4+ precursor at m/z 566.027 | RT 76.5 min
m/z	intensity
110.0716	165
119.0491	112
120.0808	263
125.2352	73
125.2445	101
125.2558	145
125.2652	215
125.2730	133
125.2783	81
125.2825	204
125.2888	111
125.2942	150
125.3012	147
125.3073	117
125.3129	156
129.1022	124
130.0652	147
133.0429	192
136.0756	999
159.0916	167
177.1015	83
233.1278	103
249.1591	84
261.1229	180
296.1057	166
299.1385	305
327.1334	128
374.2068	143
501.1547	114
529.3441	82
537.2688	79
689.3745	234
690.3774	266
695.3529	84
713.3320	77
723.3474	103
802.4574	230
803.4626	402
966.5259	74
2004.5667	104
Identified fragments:
689.3745	y(5)
802.4574	y(6) +I
713.3320	y(11)++
261.1229	b(2) +YP
537.2688	b(4) +YL
723.3474	b(5) +W
129.1022	y(1)-H2O
233.1278	a(2)
695.3529	a(5)
374.2068	PYL internal
110.0716	immonium H
133.0429	immonium C(cam)
136.0756	immonium Y
159.0916	immonium W
Match: YPYLWLC(cam)YNGEIYNHKK
Confidence: 90%
Also possible: n/a
PTMs: carbamidomethylation on C7
Molecular formula: C108H149N25O27S
Matched intensity: 42%
Source protein: Asparagine synthetase [glutamine-hydrolyzing] (ASNS, P08243)
Residues: 67-83
Order not fixed by the main ion series: Y1-P2, Y3-L4, C7-E11, Y13-K17

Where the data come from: Sample from Homo sapiens. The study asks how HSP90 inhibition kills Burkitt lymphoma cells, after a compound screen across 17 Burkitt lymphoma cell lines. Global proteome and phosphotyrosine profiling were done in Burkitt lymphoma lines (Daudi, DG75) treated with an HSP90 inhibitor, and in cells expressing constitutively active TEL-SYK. Recorded for this sample: material: Burkitt lymphoma cells; extract: phosphotyrosine enrichment; method: Q Exactive LC-MS/MS. Protease: trypsin. How were the ions fragmented? By HCD.